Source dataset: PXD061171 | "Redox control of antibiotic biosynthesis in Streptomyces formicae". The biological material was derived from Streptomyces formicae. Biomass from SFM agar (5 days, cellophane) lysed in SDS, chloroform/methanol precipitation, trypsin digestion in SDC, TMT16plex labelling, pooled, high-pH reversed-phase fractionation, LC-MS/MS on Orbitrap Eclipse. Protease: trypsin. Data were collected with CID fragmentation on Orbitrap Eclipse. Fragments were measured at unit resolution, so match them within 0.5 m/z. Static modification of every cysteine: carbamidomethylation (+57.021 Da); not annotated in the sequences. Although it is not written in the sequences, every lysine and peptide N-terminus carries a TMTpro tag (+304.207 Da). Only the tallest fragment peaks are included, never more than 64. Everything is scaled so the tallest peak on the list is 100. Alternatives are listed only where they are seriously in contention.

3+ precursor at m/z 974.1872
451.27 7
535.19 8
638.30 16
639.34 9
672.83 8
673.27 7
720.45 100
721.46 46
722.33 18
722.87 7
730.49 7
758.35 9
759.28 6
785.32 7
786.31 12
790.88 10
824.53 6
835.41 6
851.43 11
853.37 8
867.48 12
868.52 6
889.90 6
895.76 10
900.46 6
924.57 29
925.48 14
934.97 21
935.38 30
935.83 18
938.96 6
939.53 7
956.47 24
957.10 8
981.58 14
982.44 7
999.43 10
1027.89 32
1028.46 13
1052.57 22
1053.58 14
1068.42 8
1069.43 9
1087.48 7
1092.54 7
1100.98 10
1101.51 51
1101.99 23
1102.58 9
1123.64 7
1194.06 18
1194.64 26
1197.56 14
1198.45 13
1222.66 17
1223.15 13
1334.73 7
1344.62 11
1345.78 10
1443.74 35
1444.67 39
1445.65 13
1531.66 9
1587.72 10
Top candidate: DFAPFWEFVSGPLAAGGFPATK [secure, 99%]
Error: -2.0 ppm; Backbone bonds with an ion: 13 of 21; Protein's organism: Streptomyces formicae; Neutral mass: 2919.540 Da; Order taken from the database: D1-A3, P4-W6, S10-G11, P12-L13, P19-T21
Interpreted peaks:
451.27 7 y1
535.19 8 ?
638.30 16 b3
639.34 9 b3 M+1
672.83 8 b8²⁺
673.27 7 ?
720.45 100 y4
721.46 46 y4 M+1
722.33 18 ?
722.87 7 ?
730.49 7 y13-H2O²⁺
758.35 9 ?
759.28 6 ?
785.32 7 b11-H2O²⁺
786.31 12 ?
790.88 10 ?
824.53 6 ?
835.41 6 ?
851.43 11 ?
853.37 8 ?
867.48 12 y5
868.52 6 y5 M+1
889.90 6 ?
895.76 10 ?
900.46 6 ?
924.57 29 y6
925.48 14 y6 M+1
934.97 21 ?
935.38 30 b14²⁺
935.83 18 ?
938.96 6 ?
939.53 7 ?
956.47 24 ?
957.10 8 ?
981.58 14 y7
982.44 7 y7 M+1
999.43 10 b16²⁺
1027.89 32 b17²⁺
1028.46 13 ?
1052.57 22 y8
1053.58 14 y8 M+1
1068.42 8 b6
1069.43 9 ?
1087.48 7 ?
1092.54 7 ?
1100.98 10 ?
1101.51 51 b18²⁺
1101.99 23 ?
1102.58 9 ?
1123.64 7 y9
1194.06 18 ?
1194.64 26 ?
1197.56 14 b7
1198.45 13 ?
1222.66 17 ?
1223.15 13 ?
1334.73 7 ?
1344.62 11 b8
1345.78 10 b8 M+1
1443.74 35 b9
1444.67 39 b9 M+1
1445.65 13 ?
1531.66 9 ?
1587.72 10 b11